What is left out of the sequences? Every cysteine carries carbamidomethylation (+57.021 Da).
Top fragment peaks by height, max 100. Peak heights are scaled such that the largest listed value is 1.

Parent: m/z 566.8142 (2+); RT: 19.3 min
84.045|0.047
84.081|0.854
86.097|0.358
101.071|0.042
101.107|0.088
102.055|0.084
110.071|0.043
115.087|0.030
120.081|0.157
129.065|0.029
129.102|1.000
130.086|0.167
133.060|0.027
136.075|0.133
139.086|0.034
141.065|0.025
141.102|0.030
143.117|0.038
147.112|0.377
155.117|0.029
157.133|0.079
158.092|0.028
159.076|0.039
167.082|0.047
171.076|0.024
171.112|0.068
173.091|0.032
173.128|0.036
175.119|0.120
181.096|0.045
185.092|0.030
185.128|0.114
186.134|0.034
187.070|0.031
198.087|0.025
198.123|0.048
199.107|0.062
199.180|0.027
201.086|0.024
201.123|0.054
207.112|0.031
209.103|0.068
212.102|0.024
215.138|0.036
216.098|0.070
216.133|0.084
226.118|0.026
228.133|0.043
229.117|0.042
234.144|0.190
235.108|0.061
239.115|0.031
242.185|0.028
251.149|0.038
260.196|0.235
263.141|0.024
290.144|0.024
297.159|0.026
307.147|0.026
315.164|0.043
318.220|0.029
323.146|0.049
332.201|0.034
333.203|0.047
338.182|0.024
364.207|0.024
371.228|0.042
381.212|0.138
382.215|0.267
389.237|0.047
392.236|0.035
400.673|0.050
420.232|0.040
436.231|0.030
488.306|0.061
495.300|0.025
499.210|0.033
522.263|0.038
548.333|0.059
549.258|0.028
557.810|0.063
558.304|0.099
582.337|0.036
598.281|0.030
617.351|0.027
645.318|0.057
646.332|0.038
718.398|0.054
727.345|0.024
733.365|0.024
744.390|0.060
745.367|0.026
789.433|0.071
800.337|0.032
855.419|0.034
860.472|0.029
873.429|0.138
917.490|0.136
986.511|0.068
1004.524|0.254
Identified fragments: 84.045 (immonium E-H2O), 84.081 (immonium K-NH3), 86.097 (immonium L/I), 101.107 (a(1)+), 102.055 (immonium E), 129.102 (y(1)-H2O+), 130.086 (y(1)-NH3+), 147.112 (y(1)+), 198.087 (int SGA-H2O), 198.123 (b(2)-H2O+), 199.107 (b(2)-NH3+), 216.098 (int SGA), 216.133 (b(2)+), 242.185 (y(2)-H2O+), 260.196 (y(2)+), 371.228 (y(3)-H2O+), 389.237 (y(3)+), 488.306 (y(4)+), 557.810 (precursor-H2O++), 558.304 (precursor-NH3++), 617.351 (y(5)+), 645.318 (b(7)+), 718.398 (y(6)+), 744.390 (b(8)+), 789.433 (y(7)+), 855.419 (b(9)-H2O+), 860.472 (y(8)+), 873.429 (b(9)+), 917.490 (y(9)+), 986.511 (b(10)+), 1004.524 (y(10)+)
Proposed sequence: KSGAATEVELK, probability 99%
Mods: none; Theoretical neutral mass: 1131.6136 Da; Share of listed intensity explained: 59%; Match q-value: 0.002; Measured neutral mass: 1131.614 Da; Cleavage: one end was not made by the enzyme; Order not fixed by the main ion series: none

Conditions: Proteolysis was carried out with trypsin. Spectra from Q Exactive Plus, fragmentation method HCD.